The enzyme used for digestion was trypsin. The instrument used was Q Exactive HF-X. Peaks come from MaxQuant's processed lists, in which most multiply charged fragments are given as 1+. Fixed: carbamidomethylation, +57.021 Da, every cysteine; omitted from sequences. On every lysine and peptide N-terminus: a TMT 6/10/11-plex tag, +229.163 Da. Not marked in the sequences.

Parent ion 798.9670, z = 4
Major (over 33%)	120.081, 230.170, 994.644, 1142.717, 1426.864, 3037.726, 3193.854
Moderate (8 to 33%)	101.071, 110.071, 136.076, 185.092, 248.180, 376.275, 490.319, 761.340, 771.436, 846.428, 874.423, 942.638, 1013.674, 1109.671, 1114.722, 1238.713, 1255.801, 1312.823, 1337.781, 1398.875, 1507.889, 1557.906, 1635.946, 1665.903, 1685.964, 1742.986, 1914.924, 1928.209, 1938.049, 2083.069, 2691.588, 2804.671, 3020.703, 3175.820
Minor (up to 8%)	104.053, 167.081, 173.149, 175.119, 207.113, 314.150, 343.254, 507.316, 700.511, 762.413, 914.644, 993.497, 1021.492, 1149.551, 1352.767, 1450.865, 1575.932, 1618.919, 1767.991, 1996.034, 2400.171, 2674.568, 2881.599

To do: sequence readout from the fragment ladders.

A precursor at m/z 798.9670 with charge 4+ means a neutral mass of 3191.839 Da.

The y series goes from the C-terminus, and its starting value is water plus a proton (19.018):
y1 376.275: +357.257 = K(+229.16)
y2 490.319: +114.044 = N
y4 994.644: +504.325 = possibly F + K(+229.16)
y5 1109.671: +115.027 = D
y6 1238.713: +129.042 = E
y7 1337.781: +99.068 = V
y8 1450.865: +113.084 = L/I
y9 1507.889: +57.024 = G
y10 1635.946: +128.057 = Q
y? 1938.049: +302.103 = a gap, not read here
The whole peptide (MH+) lies 1254.80 above the last y ion, matching a gap, not read here

Take a proton (1.007) as the start and read the b series from the N-terminus:
b1 343.254: +342.247 = L/I with the terminal +229.16
b2 700.511: +357.257 = K(+229.16)
b4 942.638: +242.127 = possibly E + L/I
b5 1013.674: +71.036 = A
b6 1142.717: +129.043 = E
b7 1255.801: +113.084 = L/I
b8 1312.823: +57.022 = G
b9 1426.864: +114.041 = N
b10 1557.906: +131.042 = M
b11 1685.964: +128.058 = Q
b12 1742.986: +57.022 = G

What the steps support is LK{242.127}AELGNMQGLVED{504.325}NK; they leave the rest open. Read L as L or I.

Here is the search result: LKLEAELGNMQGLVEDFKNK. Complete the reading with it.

242.127: LE, 242.127 by calculation
504.325: FK(+229.16), 504.326 by calculation
The whole peptide comes to 3191.840 Da, against 3191.839 measured.

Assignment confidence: 0.99
Fragment annotation: immonium Q (101.071), immonium M (104.053), immonium F (120.081), intact tag (230.170), b1 (343.254), y1 (376.275), y2 (490.319), b2 (700.511), a4 (914.644), b4 (942.638), y4 (994.644), b5 (1013.674), y5 (1109.671), a6 (1114.722), b6 (1142.717), y6 (1238.713), b7 (1255.801), b8 (1312.823), y7 (1337.781), a9 (1398.875), b9 (1426.864), y8 (1450.865), y9 (1507.889), b10 (1557.906), y10-NH3 (1618.919), y10 (1635.946), b11 (1685.964), b12 (1742.986), y13 (1938.049)